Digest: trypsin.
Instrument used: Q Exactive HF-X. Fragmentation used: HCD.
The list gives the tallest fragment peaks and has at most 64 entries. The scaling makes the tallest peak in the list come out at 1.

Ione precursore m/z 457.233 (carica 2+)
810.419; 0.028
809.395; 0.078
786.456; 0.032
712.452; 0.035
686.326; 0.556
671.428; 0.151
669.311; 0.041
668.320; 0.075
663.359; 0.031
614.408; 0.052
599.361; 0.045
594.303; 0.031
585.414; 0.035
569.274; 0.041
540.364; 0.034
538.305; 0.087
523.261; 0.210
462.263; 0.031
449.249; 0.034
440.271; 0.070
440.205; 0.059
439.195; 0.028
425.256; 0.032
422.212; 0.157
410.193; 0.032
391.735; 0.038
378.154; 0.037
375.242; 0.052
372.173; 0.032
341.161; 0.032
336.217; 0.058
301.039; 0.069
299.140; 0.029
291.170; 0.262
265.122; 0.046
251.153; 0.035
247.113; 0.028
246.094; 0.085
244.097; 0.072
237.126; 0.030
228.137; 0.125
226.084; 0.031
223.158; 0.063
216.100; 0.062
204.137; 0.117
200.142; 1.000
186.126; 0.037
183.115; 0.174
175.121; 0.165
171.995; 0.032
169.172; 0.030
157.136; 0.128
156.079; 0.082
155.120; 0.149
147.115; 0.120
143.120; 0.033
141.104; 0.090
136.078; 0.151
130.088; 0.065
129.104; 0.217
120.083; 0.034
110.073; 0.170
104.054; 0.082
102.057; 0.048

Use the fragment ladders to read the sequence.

The neutral mass calculated from the precursor m/z 457.233 and charge 2+ is 912.451 Da.

From a start of water plus a proton (19.018), the y ions read from the C-terminal end:
y1 147.115: +128.097 = K
y2 204.137: +57.022 = G
y3 291.170: +87.033 = S
y4 422.212: +131.042 = M
y5 523.261: +101.049 = T
y6 686.326: +163.065 = Y
Subtracting the last y ion from MH+: 227.13 = a gap, perhaps A + R, or L/I + N, or Q + V

Putting the steps together: [227.13]YTMSGK. This is not a full sequence.

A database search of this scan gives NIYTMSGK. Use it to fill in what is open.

- NI: calculated 227.127, observed 227.13
The whole peptide comes to 912.438 Da, against 912.451 measured.

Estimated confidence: confident
Interpreted peaks: 104.054 [Imm-M] | 129.104 [y1-H2O] | 130.088 [y1-NH3] | 136.078 [Imm-Y] | 147.115 [y1] | 186.126 [y2-H2O] | 200.142 [a2] | 204.137 [y2] | 228.137 [b2] | 237.126 [internal YT-CO] | 247.113 [internal YT-H2O] | 265.122 [internal YT] | 291.170 [y3] | 422.212 [y4] | 523.261 [y5] | 668.320 [y6-H2O] | 686.326 [y6]